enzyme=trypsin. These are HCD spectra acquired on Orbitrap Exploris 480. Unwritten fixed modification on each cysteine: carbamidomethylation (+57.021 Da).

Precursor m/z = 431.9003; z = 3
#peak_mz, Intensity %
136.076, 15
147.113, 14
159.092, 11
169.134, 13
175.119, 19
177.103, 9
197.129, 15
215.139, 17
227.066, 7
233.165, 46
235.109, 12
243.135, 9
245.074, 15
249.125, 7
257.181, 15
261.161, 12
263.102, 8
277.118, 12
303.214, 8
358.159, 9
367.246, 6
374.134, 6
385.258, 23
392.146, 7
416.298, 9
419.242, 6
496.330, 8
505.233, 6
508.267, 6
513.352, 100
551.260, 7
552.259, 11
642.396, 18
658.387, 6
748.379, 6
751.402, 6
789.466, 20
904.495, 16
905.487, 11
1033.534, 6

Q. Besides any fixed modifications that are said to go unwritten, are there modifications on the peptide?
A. No, nothing to report.

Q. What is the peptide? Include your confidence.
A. FLEDFEPIRK
Match probability: 99%

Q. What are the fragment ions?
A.
- y1, 147.113
- internal-LE-CO, 215.139
- a2, 233.165
- internal-DF-CO, 235.109
- internal-LE, 243.135
- internal-FE-CO, 249.125
- y4^2, 257.181
- b2, 261.161
- internal-DF, 263.102
- internal-FE, 277.118
- y2, 303.214
- internal-PIR, 367.246
- internal-EDF-H2O, 374.134
- internal-EDF, 392.146
- y3, 416.298
- y4-NH3, 496.330
- b4, 505.233
- y8-H2O^2, 508.267
- y4, 513.352
- y5, 642.396
- y6, 789.466
- y7, 904.495
- y8, 1033.534

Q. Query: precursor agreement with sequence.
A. +2.0 ppm, based on a calculated m/z of 431.8994.